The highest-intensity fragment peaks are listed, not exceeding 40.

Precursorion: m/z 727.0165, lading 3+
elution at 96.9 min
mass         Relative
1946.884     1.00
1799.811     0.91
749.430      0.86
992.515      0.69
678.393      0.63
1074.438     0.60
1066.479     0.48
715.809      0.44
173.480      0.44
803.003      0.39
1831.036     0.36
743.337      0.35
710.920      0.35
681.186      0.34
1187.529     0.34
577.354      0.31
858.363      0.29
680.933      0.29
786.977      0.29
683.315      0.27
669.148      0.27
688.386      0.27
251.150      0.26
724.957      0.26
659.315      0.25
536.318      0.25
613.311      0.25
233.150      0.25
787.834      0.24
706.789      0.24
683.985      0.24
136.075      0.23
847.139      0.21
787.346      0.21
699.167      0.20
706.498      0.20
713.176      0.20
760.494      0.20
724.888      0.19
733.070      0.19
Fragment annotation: {"136.075": "imm Y", "233.150": "y_2", "251.150": "b_2", "536.318": "y_4", "678.393": "y_6", "715.809": "b_12++", "743.337": "b_6", "749.430": "y_7", "858.363": "b_7", "992.515": "y_9", "1074.438": "b_9", "1187.529": "b_10", "1799.811": "b_16", "1946.884": "b_17"}
Best hit: HIYDDVDSELNEAAARFTL (0.99)
Elemental formula: C95H143N25O34
Calculated mass: 2178.0229 Da
Precursor mass error: +2.2 ppm
Organism: Homo sapiens
Observed mass: 2178.028 Da

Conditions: Sample from Homo sapiens. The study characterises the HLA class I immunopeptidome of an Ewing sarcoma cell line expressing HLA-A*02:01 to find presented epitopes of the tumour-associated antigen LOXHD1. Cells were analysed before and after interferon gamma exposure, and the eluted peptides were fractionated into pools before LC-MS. The sample: run type: fraction series; strain: SK-N-MC expressing HLA-A*02:01; material: cells; health: Ewing sarcoma; treatment: untreated; extract: HLA class I peptides (bb7.2 immunoprecipitation); fraction: 9. Note that the peptides were measured with no protease digestion. The measurements were made on Orbitrap Fusion.